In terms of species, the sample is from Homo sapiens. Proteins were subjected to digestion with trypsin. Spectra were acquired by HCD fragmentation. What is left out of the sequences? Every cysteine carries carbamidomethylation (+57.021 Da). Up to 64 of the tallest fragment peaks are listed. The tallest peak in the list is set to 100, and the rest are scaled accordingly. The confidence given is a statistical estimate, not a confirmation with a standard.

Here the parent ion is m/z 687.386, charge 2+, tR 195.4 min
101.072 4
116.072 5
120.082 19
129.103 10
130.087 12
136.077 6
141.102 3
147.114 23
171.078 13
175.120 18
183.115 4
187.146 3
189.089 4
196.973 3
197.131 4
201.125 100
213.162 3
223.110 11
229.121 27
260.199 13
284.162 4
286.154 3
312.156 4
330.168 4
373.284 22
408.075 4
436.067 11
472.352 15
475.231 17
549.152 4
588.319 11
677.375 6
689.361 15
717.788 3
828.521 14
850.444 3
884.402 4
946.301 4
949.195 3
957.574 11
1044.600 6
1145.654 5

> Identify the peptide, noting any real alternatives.
* DLTSEDQIVLLK [99%]

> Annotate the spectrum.
| m/z | ion |
|---|---|
| 147.114 | y1 |
| 260.199 | y2 |
| 373.284 | y3 |
| 472.352 | y4 |
| 828.521 | y7 |
| 957.574 | y8 |
| 1044.600 | y9 |
| 1145.654 | y10 |
| 229.121 | b2 |
| 330.168 | b3 |
| 129.103 | y1-H2O |
| 130.087 | y1-NH3 |
| 312.156 | b3-H2O |
| 884.402 | b8-H2O |
| 201.125 | a2 |
| 171.078 | internal TS-H2O |
| 189.089 | internal TS |
| 213.162 | internal IV |
| 101.072 | immonium Q |

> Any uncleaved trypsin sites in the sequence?
No site was missed.

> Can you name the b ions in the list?
b2 and b3.